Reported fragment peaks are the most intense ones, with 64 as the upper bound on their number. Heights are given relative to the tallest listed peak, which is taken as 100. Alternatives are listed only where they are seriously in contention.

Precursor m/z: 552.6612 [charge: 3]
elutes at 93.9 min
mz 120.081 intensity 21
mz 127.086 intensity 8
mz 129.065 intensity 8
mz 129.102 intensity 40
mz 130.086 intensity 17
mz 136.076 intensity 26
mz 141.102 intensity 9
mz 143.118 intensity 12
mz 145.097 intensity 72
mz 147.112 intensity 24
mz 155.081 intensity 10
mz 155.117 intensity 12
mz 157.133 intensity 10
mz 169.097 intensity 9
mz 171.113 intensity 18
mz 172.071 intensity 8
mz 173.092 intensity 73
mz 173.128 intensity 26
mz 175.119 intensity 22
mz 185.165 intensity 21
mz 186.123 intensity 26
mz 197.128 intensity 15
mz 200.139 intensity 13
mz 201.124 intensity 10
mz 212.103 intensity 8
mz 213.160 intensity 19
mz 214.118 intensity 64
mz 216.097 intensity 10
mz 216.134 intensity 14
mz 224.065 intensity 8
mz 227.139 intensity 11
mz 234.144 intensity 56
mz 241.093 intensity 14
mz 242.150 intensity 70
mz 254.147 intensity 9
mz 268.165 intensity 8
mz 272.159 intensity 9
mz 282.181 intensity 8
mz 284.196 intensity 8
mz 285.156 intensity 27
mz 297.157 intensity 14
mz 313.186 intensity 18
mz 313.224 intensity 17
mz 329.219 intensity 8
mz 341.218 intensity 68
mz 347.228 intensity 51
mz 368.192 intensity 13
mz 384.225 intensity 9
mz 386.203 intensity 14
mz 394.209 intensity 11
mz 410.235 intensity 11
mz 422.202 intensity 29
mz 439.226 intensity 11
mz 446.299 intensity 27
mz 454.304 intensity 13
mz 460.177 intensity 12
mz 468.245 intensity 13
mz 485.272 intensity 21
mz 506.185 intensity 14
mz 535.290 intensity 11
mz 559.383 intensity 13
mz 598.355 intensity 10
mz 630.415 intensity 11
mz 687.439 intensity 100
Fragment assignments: y7 687.44, b2 173.09, a2 145.10, int(LGA) 242.15, int(GAIV) 341.22, int(VN) 214.12, y2 234.14, y3 347.23, y1-H2O 129.10, int(AVN) 285.16, y4 446.30, int(VN-CO) 186.12, int(SL-CO) 173.13, y1 147.11, int(VI-CO) 185.17, b5 485.27, int(VI) 213.16, int(VNV) 313.19, int(AV) 171.11, y1-NH3 130.09, b4 386.20, y2-H2O 216.13, y5 559.38, b4-H2O 368.19, b5-NH3 468.25, int(AV-CO) 143.12, y6 630.42, b6 598.36, b2-H2O 155.08, int(SL) 201.12, b3 272.16, b3-H2O 254.15, int(AVNV) 384.23, int(GN) 172.07, int(GA) 129.07, int(AIV) 284.20, y3-H2O 329.22
Matches: {"TAVNVIGNSLGAIVISK": "firm"}
PTMs: none
Chemical formula: C73H130N20O23
Monoisotopic mass: 1654.9618 Da
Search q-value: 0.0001
Protein match: Proton/sodium-glutamate symport protein (gltT, A0A0B6ARZ7)
Position in protein: 385-401
Taxon: Priestia megaterium
Neutral mass: 1654.962 Da
Order taken from the database: T1-A2, G7-L10

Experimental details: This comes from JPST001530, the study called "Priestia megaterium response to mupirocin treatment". The biological source of the sample is Priestia megaterium NBRC 15308 = ATCC 14581. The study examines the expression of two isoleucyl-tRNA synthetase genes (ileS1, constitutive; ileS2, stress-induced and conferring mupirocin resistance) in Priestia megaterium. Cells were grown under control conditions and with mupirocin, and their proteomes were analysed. enzyme=trypsin. The data come from Q Exactive.